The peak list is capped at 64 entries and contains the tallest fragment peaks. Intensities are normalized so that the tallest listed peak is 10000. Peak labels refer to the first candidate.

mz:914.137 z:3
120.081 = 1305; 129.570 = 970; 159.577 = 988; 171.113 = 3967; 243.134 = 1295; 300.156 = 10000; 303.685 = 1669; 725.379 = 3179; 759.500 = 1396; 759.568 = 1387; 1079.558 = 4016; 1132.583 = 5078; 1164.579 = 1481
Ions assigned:
120.081,immonium F
171.113,b2
243.134,int EL
300.156,b3
725.379,y6
1079.558,y10
1132.583,y20-CH4SO^2
1164.579,y20^2
Peptide call: LGELPSWILM(ox)RDFSPSGIFGAFQR
Chance of being right: 60%
Neutral mass: 2739.389 Da

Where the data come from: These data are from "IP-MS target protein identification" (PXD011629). The sample: material: SDS-PAGE gel band of immunoprecipitate; treatment: immunoprecipitation with monoclonal antibody; extract: antibody pull-down, in-gel digest. Digestion protease: trypsin. Tandem mass spectra were obtained by HCD.